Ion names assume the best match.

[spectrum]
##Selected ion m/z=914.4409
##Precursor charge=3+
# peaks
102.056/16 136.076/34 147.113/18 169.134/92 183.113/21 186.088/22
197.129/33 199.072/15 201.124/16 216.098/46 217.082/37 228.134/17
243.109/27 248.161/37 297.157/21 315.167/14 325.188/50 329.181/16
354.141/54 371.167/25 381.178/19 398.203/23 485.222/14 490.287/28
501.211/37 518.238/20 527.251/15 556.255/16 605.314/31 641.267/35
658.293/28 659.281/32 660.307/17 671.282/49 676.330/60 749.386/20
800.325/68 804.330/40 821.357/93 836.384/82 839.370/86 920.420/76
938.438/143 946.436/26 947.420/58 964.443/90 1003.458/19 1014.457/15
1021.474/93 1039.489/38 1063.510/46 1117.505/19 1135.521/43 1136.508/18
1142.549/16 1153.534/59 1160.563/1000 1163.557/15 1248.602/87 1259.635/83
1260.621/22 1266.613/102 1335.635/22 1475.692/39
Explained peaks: 147.113: y1 +K, 248.161: y2 +T, 490.287: y4 +EI, 605.314: y5 +D, 836.384: y7 +C[Carbamidomethyl]A, 964.443: y8 +Q, 1063.510: y9 +V, 1160.563: y10 +P, 1259.635: y11 +V, 186.088: b2 +QG, 243.109: b3 +G, 371.167: b4 +Q, 518.238: b5 +F, 839.370: b8 +GTY, 938.438: b9 +V, 1039.489: b10 +T, 1153.534: b11 +N, 1266.613: b12 +L, 946.436: y8-H2O, 947.420: y8-NH3, 1142.549: y10-H2O, 354.141: b4-NH3, 501.211: b5-NH3, 658.293: b7-H2O, 659.281: b7-NH3, 821.357: b8-H2O, 920.420: b9-H2O, 1021.474: b10-H2O, 1135.521: b11-H2O, 1136.508: b11-NH3, 1248.602: b12-H2O, 1335.635: b13-H2O, 169.134: internal VP-CO, 183.113: internal VT-H2O, 197.129: internal VP, 199.072: internal SE-H2O, 201.124: internal VT, 216.098: internal TN, 217.082: internal SE, 228.134: internal NL, 297.157: internal VTN-H2O, 315.167: internal VTN, 325.188: internal PVQ, 329.181: internal TNL, 485.222: internal PVQC[Carbamidomethyl], 556.255: internal PVQC[Carbamidomethyl]A, 671.282: internal PVQC[Carbamidomethyl]AD, 102.056: immonium E, 136.076: immonium Y
Best candidate: QGGQFGTYVTNLSEVPVQC[Carbamidomethyl]ADEITK (prob. 99%)
Elemental formula: C118H185N31O42S
Theoretical neutral mass: 2740.3014 Da
Mass error: -0.2 ppm
Explained intensity: 88%
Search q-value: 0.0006
From protein: Kinesin-like protein (Tb10.61.1750, Q388B7)
Protein positions: 643-667
Precursor neutral mass: 2740.301 Da
Stretches of unproven order: Q1-G2, G6-Y8, S13-E14, C19-A20, E22-I23

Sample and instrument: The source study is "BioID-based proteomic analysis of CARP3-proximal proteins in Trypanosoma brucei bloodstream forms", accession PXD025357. The biological source of the sample is Trypanosoma brucei. Experimental condition: material: cells; time: bloodstream form. The peptides come from proteins digested with trypsin. The experiment used Q Exactive as its mass spectrometer. Processing: isotope clusters collapsed and converted to charge 1; other peaks left as measured.